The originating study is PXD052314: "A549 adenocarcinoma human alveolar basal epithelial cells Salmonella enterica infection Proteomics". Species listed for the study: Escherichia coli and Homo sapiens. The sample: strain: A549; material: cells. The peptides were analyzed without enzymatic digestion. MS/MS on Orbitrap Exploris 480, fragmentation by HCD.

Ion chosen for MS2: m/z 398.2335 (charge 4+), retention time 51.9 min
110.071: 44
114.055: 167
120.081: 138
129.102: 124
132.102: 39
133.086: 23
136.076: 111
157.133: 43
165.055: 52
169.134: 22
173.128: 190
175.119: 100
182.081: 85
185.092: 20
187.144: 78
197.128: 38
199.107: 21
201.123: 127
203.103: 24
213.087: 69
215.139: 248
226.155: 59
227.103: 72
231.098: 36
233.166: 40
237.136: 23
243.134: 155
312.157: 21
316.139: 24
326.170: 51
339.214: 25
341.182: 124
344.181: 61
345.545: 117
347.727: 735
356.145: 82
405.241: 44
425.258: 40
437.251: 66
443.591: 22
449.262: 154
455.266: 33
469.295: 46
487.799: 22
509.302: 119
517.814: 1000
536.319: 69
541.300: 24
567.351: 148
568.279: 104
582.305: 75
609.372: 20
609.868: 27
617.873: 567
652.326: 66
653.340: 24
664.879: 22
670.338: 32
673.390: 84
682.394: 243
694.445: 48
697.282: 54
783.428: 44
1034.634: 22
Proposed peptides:
- [+42.0106]-ALETVPKDLRHLR (99%)
Theoretical neutral mass: 1588.9049 Da; Precursor mass error: -0.0 ppm; Intensity explained: 72%; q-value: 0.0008; Protein: Transcription elongation factor SPT4 (SUPT4H1, P63272); Species: Homo sapiens; Measured neutral mass: 1588.905 Da
Annotation: [(110.071, "imm(H)"), (114.055, "b1"), (169.134, "int(VP-CO)"), (173.128, "int(TV-CO)"), (175.119, "y1"), (197.128, "int(VP)"), (201.123, "int(TV)"), (203.103, "int(ET-CO)"), (213.087, "int(ET-H2O)"), (215.139, "int(LE-CO)"), (226.155, "int(PK)"), (231.098, "int(ET)"), (243.134, "int(LE)"), (326.170, "int(LET-H2O)"), (339.214, "y5-NH3^2+"), (341.182, "int(PKD)"), (344.181, "int(LET)"), (345.545, "y8^3+"), (347.727, "y5^2+"), (405.241, "y6^2+"), (425.258, "y3"), (455.266, "y11^3+"), (469.295, "y7^2+"), (509.302, "y8-NH3^2+"), (517.814, "y8^2+"), (567.351, "y9^2+"), (617.873, "y10^2+"), (673.390, "y11-H2O^2+"), (682.394, "y11^2+"), (694.445, "y5"), (1034.634, "y8")]